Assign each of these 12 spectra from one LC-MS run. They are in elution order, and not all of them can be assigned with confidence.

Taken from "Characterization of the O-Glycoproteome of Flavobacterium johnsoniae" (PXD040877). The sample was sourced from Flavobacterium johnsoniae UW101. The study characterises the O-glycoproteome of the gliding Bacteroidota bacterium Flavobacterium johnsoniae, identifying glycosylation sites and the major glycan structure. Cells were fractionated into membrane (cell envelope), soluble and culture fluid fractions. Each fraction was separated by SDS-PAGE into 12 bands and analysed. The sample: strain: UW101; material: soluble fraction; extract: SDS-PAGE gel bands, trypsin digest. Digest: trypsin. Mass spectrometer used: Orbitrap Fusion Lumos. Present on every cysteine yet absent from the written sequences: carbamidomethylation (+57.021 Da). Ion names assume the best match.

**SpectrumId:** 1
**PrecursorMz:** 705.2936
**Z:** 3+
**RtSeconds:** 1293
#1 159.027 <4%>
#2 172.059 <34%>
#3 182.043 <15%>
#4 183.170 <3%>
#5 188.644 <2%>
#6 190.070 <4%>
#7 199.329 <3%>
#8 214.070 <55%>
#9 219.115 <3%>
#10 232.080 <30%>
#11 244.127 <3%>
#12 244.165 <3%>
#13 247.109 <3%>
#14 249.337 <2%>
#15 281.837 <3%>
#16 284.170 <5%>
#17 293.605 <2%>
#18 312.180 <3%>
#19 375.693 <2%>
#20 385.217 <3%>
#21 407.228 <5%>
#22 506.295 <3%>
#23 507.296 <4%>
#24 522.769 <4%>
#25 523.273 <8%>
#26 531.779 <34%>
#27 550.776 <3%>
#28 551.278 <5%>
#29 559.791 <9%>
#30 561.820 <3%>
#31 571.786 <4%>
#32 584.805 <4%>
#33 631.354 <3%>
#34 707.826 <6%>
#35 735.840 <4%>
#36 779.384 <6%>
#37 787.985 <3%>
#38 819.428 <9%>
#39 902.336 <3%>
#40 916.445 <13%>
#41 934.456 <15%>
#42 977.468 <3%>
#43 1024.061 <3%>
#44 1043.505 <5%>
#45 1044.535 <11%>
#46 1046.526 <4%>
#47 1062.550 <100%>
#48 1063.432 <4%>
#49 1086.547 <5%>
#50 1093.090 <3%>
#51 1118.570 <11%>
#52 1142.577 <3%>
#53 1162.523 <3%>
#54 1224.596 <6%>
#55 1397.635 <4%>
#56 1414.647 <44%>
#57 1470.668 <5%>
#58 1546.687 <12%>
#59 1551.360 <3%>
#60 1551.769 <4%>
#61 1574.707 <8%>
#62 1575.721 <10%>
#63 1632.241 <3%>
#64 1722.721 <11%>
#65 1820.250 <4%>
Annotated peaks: none made
Peptide call: none found

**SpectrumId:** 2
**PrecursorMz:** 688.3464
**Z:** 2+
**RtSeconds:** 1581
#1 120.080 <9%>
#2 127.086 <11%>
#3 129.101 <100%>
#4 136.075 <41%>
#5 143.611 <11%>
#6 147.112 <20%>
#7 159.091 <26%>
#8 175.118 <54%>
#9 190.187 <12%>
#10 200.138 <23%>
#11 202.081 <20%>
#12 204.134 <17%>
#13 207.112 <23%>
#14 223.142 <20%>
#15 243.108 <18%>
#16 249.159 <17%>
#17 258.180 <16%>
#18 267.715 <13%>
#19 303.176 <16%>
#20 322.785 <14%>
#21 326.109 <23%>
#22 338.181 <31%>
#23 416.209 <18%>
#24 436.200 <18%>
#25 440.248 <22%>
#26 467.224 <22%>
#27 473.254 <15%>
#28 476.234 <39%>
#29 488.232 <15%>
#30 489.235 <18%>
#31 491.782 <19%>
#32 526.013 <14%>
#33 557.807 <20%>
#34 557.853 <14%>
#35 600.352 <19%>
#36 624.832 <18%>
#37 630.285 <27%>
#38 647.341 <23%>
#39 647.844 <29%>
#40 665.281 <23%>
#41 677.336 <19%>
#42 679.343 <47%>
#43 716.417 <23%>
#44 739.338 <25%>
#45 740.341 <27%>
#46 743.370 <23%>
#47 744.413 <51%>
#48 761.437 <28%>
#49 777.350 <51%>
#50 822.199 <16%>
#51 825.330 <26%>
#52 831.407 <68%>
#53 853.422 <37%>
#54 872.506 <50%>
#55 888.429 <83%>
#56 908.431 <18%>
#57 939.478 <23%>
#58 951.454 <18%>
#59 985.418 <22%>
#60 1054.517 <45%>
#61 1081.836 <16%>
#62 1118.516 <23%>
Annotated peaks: none made
Peptide call: unknown

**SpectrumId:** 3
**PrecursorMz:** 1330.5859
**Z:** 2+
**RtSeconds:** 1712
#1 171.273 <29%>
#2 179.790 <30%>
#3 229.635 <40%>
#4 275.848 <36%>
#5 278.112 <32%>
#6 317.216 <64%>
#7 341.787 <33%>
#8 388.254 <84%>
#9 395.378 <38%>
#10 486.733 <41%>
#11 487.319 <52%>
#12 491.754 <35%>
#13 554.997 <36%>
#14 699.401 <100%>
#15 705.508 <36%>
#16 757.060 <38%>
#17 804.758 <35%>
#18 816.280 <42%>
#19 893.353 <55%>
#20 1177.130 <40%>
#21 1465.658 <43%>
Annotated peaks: none made
Peptide call: unknown

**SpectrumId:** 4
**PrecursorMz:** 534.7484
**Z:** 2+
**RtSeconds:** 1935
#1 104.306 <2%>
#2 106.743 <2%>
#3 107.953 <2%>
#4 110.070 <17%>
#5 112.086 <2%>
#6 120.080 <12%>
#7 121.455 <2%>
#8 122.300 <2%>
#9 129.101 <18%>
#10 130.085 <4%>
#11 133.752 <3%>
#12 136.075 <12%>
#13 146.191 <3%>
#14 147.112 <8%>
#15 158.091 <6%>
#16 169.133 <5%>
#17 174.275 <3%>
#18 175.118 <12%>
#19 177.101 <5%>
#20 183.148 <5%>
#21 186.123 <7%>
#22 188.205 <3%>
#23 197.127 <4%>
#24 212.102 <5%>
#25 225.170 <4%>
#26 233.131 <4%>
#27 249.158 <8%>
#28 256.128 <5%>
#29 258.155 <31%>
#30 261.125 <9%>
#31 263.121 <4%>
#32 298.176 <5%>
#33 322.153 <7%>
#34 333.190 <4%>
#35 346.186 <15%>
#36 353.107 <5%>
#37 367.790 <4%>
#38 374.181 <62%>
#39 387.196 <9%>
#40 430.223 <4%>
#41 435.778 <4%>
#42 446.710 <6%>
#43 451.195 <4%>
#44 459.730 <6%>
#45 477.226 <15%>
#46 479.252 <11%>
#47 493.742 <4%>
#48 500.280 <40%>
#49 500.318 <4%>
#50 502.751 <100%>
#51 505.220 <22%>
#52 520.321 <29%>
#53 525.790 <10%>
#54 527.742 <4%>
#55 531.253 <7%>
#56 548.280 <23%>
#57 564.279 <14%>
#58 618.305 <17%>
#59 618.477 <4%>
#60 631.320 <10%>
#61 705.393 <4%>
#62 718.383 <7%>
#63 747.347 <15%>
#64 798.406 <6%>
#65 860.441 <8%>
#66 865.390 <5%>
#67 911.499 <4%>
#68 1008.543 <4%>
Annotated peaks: none made
Peptide call: no reliable match

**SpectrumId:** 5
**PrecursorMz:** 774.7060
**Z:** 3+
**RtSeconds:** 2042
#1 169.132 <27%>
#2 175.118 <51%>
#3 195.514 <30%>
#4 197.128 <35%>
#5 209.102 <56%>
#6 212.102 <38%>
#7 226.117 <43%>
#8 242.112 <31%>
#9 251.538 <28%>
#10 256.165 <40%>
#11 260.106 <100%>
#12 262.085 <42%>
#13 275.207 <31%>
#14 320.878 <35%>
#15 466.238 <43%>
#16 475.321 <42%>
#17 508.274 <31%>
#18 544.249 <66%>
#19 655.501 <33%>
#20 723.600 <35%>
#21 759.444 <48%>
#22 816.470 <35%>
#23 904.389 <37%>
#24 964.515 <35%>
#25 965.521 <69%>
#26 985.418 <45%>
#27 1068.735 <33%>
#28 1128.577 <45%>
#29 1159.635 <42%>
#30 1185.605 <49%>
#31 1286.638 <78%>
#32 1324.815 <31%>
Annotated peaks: none made
Peptide call: unknown

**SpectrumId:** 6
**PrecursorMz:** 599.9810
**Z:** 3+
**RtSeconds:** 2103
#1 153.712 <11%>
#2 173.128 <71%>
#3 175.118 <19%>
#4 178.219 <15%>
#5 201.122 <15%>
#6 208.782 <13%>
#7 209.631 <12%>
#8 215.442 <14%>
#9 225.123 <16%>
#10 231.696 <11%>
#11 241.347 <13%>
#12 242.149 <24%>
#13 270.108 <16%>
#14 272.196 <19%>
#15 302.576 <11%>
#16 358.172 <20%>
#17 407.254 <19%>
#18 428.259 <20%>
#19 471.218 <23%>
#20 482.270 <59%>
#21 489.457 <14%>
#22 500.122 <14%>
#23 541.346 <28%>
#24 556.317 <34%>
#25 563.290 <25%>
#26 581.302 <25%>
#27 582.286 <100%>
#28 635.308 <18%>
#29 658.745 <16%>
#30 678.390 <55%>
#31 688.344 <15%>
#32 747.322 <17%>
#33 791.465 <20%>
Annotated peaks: none made
Peptide call: no peptide assigned

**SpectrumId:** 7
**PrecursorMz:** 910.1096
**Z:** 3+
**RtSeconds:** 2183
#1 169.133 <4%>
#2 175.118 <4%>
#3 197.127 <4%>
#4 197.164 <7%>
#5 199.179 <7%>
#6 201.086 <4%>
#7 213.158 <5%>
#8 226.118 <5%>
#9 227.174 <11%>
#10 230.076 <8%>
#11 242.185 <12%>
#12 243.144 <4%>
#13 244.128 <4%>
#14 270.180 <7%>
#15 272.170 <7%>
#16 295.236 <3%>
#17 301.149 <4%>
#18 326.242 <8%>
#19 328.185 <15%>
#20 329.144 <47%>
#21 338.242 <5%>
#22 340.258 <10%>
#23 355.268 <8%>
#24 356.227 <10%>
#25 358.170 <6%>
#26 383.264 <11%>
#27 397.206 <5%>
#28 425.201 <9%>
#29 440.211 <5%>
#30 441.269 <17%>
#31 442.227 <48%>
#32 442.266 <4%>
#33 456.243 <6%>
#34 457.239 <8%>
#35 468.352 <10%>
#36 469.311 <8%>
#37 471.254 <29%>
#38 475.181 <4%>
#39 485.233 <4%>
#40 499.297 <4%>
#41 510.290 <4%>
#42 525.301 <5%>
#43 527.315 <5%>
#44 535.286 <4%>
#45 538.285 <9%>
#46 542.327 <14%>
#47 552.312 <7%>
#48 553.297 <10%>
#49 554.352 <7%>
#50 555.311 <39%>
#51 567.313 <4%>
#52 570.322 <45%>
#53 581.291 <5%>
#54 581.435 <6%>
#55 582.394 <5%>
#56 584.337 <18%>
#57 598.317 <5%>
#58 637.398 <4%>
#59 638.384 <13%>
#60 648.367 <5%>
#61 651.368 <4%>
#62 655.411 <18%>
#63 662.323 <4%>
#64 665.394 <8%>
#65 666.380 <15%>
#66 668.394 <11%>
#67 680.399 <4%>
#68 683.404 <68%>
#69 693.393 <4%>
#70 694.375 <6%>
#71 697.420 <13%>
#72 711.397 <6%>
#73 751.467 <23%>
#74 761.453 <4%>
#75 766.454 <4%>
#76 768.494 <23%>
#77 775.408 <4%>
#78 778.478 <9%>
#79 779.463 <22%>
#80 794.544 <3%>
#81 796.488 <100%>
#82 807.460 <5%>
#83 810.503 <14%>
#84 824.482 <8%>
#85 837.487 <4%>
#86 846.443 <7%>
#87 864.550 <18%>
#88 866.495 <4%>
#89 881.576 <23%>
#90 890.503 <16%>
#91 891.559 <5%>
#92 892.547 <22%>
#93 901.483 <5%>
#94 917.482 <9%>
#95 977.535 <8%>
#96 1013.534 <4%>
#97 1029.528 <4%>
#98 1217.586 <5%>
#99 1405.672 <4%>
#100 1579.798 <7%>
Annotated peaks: none made
Peptide call: unknown

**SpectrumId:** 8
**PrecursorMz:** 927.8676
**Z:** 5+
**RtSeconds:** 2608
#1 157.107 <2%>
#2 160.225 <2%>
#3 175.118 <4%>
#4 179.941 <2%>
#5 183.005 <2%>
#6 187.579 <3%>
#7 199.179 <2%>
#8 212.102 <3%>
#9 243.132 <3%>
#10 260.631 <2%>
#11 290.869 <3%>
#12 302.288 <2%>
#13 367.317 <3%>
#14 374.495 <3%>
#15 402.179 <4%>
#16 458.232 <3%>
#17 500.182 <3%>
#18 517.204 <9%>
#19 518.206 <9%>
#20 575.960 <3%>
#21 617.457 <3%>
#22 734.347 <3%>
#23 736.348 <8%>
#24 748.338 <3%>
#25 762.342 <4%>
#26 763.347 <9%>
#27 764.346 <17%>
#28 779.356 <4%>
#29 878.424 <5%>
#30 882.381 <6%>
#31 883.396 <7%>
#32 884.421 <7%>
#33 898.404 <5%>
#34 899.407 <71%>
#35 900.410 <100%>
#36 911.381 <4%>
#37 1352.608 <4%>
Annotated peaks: none made
Peptide call: no peptide assigned

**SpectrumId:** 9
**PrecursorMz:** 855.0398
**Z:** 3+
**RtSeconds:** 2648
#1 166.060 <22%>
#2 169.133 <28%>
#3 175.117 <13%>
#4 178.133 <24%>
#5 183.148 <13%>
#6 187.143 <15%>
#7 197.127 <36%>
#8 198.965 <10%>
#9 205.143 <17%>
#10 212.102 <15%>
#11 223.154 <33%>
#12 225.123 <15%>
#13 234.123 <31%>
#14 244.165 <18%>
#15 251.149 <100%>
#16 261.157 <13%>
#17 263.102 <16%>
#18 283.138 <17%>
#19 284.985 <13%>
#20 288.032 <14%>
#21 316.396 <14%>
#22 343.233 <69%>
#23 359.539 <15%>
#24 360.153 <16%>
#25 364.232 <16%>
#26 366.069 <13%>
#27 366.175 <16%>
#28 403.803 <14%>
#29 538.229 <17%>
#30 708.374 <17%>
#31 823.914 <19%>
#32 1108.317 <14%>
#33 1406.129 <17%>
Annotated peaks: none made
Peptide call: no confident match

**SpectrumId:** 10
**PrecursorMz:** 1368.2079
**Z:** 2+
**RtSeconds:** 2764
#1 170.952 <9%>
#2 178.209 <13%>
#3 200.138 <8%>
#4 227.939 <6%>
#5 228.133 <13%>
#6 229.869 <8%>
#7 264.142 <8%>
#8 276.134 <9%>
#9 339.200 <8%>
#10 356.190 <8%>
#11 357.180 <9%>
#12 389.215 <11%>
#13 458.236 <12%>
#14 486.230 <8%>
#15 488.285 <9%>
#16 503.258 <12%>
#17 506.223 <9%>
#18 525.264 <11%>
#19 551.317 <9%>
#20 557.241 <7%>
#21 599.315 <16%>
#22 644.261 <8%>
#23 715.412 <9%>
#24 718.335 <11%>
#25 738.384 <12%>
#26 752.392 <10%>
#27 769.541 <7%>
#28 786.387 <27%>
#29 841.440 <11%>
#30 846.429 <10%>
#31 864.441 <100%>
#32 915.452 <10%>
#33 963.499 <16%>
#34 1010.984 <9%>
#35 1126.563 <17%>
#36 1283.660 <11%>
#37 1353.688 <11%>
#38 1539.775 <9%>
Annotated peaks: none made
Peptide call: unknown

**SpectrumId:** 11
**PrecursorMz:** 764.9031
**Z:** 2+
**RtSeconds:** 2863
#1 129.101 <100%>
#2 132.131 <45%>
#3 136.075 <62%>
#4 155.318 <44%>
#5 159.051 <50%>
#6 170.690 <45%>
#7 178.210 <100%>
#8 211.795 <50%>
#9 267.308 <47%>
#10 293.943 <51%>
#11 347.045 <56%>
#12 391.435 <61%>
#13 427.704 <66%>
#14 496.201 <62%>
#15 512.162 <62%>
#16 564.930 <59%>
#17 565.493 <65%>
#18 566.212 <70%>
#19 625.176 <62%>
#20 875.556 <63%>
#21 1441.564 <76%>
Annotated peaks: none made
Peptide call: unknown

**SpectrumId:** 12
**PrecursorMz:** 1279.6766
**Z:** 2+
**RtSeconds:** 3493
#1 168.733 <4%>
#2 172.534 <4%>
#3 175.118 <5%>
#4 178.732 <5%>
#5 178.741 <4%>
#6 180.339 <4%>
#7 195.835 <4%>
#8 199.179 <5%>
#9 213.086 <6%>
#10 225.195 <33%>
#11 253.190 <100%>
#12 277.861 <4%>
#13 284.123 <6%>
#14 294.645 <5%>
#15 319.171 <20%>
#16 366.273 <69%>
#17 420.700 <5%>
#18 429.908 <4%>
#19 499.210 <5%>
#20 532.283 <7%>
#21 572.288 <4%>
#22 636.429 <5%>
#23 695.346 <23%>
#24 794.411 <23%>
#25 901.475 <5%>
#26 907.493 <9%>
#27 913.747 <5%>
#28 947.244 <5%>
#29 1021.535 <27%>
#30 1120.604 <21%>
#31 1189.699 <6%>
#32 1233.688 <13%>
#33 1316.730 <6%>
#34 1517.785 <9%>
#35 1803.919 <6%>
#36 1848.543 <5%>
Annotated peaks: none made
Peptide call: no confident match